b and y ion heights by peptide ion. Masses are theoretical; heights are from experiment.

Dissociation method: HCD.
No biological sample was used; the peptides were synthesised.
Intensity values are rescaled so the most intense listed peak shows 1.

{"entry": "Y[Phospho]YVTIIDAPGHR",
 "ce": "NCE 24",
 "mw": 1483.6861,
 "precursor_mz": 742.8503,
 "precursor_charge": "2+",
 "peaks": {"175.119": [0.10, "y1"],"407.100": [0.33, "b2"],"466.252": [0.28, "y4"],"506.169": [0.32, "b3"],"537.289": [0.29, "y5"],"539.804": [0.03, "y10 2+"],"607.216": [0.23, "b4"],"652.316": [0.51, "y6"],"720.300": [0.29, "b5"],"765.400": [1.00, "y7"],"833.384": [0.14, "b6"],"878.484": [0.17, "y8"],"948.411": [0.09, "b7"],"979.532": [0.31, "y9"],"1019.449": [0.07, "b8"],"1078.600": [0.22, "y10"]}}

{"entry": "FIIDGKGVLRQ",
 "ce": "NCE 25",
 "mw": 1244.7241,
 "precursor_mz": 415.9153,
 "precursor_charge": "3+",
 "peaks": {"261.160": [0.10, "b2"],"303.178": [0.01, "y2"],"350.727": [0.01, "y6 2+"],"379.238": [0.20, "y7 2+"],"416.262": [0.06, "y3"],"436.751": [0.19, "y8 2+"],"493.293": [1.00, "y9 2+"],"515.330": [0.01, "y4"],"549.835": [0.22, "y10 2+"],"550.335": [0.11, "b10 2+"],"572.352": [0.15, "y5"],"757.468": [0.02, "y7"],"872.495": [0.02, "y8"]}}

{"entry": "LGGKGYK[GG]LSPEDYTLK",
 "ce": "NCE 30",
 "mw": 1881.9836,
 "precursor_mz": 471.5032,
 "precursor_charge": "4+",
 "peaks": {"147.113": [0.29, "y1"],"171.113": [0.16, "b2"],"228.134": [0.02, "b3"],"260.197": [0.26, "y2"],"262.658": [0.06, "y4 2+"],"340.194": [0.05, "b9 3+"],"356.229": [0.14, "b4"],"361.245": [0.35, "y3"],"372.545": [0.03, "b10 3+"],"409.730": [0.09, "b7 2+"],"433.219": [0.72, "y7 2+"],"476.735": [0.05, "y8 2+"],"509.788": [0.25, "b9 2+"],"524.308": [0.42, "y4"],"552.626": [0.05, "y13 3+"],"558.314": [0.06, "b10 2+"],"576.314": [0.16, "b6"],"622.835": [0.05, "b11 2+"],"639.335": [1.00, "y5"],"680.349": [0.08, "b12 2+"],"768.377": [0.35, "y6"],"818.452": [0.21, "b7"],"865.430": [0.67, "y7"],"931.536": [0.04, "b8"],"952.462": [0.14, "y8"],"1018.568": [0.07, "b9"],"1065.546": [0.03, "y9"]}}

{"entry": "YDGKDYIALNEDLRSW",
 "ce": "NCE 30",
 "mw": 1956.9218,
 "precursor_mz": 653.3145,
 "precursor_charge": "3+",
 "peaks": {"205.097": [0.18, "y1"],"279.098": [0.33, "b2"],"292.129": [0.23, "y2"],"336.119": [0.03, "b3"],"371.656": [0.02, "b6 2+"],"428.198": [0.09, "b7 2+"],"448.230": [0.41, "y3"],"460.217": [0.07, "y7 2+"],"463.716": [0.11, "b8 2+"],"464.214": [0.18, "b4"],"516.759": [0.04, "y8 2+"],"561.314": [0.99, "y4"],"579.241": [0.14, "b5"],"641.801": [0.03, "b11 2+"],"676.341": [0.75, "y5"],"699.315": [0.01, "b12 2+"],"742.304": [0.34, "b6"],"805.384": [0.56, "y6"],"833.907": [0.03, "b14 2+"],"840.423": [0.04, "y14 2+"],"855.388": [0.33, "b7"],"877.423": [0.03, "b15 2+"],"897.936": [0.03, "y15 2+"],"919.427": [1.00, "y7"],"926.425": [0.74, "b8"],"1032.511": [0.20, "y8"],"1039.510": [0.11, "b9"],"1103.548": [0.13, "y9"],"1153.552": [0.02, "b10"]}}

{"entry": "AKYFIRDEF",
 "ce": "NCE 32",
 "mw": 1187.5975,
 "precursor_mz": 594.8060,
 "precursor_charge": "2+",
 "peaks": {"166.086": [0.03, "y1"],"200.139": [0.20, "b2"],"363.203": [0.08, "b3"],"510.271": [0.01, "b4"],"559.287": [0.08, "y8 2+"],"566.257": [0.06, "y4"],"679.341": [0.14, "y5"],"826.409": [0.40, "y6"],"894.483": [0.01, "b7"],"989.473": [1.00, "y7"],"1023.526": [0.01, "b8"]}}

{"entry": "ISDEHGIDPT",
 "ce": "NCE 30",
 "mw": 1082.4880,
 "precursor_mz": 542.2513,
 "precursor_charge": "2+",
 "peaks": {"120.066": [0.05, "y1"],"201.123": [0.08, "b2"],"217.118": [1.00, "y2"],"332.145": [0.08, "y3"],"434.196": [0.06, "b8 2+"],"482.722": [0.02, "b9 2+"],"582.252": [0.08, "b5"],"639.273": [0.16, "b6"],"752.357": [0.13, "b7"],"768.352": [0.02, "y7"],"867.384": [0.64, "b8"],"883.379": [0.08, "y8"],"970.411": [0.23, "y9"]}}

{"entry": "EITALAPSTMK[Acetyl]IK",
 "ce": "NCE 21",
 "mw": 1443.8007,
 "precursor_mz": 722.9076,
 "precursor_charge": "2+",
 "peaks": {"147.113": [0.03, "y1"],"243.134": [0.05, "b2"],"344.182": [0.03, "b3"],"415.219": [0.14, "b4"],"423.741": [0.01, "y7 2+"],"528.303": [0.17, "b5"],"599.340": [0.26, "b6"],"601.844": [0.07, "y11 2+"],"846.475": [1.00, "y7"],"917.512": [0.54, "y8"],"1030.597": [0.19, "y9"],"1101.634": [0.06, "y10"],"1202.681": [0.11, "y11"],"1298.702": [0.01, "b12"]}}

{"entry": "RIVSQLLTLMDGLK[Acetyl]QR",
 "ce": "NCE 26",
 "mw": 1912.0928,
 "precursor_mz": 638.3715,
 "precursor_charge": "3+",
 "peaks": {"175.119": [0.08, "y1"],"292.679": [0.02, "b5 2+"],"303.178": [0.18, "y2"],"322.198": [0.02, "y5 2+"],"349.221": [0.16, "b6 2+"],"369.261": [0.06, "b3"],"379.711": [0.02, "y6 2+"],"405.763": [0.14, "b7 2+"],"445.232": [0.11, "y7 2+"],"456.293": [0.43, "b4"],"473.283": [0.31, "y3"],"501.774": [0.05, "y8 2+"],"512.829": [0.06, "b9 2+"],"552.298": [0.03, "y9 2+"],"578.350": [0.02, "b10 2+"],"584.352": [0.33, "b5"],"586.367": [0.12, "y4"],"643.389": [0.58, "y5"],"664.374": [0.05, "b12 2+"],"697.436": [0.65, "b6"],"758.416": [1.00, "y6"],"810.520": [0.40, "b7"],"889.456": [0.99, "y7"],"911.567": [0.46, "b8"],"1002.540": [0.30, "y8"],"1024.651": [0.32, "b9"],"1103.588": [0.41, "y9"],"1155.692": [0.05, "b10"],"1327.740": [0.05, "b12"],"1440.824": [0.03, "b13"]}}

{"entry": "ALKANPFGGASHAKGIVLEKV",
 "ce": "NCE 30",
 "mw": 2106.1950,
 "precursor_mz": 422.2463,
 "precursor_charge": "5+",
 "peaks": {"118.086": [0.13, "y1"],"185.128": [0.10, "b2"],"244.658": [0.05, "y4 2+"],"246.181": [0.54, "y2"],"313.223": [0.06, "b3"],"375.224": [0.20, "y3"],"384.261": [0.22, "b4"],"436.926": [0.17, "y13 3+"],"455.933": [0.22, "y14 3+"],"488.308": [0.43, "y4"],"498.303": [1.00, "b5"],"504.956": [0.09, "y15 3+"],"537.307": [0.09, "y16 3+"],"547.340": [0.07, "y10 2+"],"587.376": [0.22, "y5"],"595.356": [0.15, "b6"],"626.375": [0.08, "y12 2+"],"654.885": [0.09, "y13 2+"],"683.396": [0.39, "y14 2+"],"756.930": [0.13, "y15 2+"],"805.457": [0.08, "y16 2+"],"885.577": [0.06, "y8"]}}

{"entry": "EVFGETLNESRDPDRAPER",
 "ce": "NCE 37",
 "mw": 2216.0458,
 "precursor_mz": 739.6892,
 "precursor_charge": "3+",
 "peaks": {"175.119": [0.18, "y1"],"229.118": [0.11, "b2"],"314.680": [0.21, "y5 2+"],"401.214": [0.05, "y3"],"420.720": [1.00, "y7 2+"],"472.251": [0.09, "y4"],"599.800": [0.03, "y10 2+"],"628.353": [0.06, "y5"],"664.321": [0.05, "y11 2+"],"828.408": [0.02, "y14 2+"],"840.432": [0.07, "y7"],"892.930": [0.01, "y15 2+"],"908.927": [0.02, "b16 2+"],"921.440": [0.05, "y16 2+"],"994.975": [0.06, "y17 2+"],"1021.974": [0.02, "b18 2+"],"1377.628": [0.16, "b12"]}}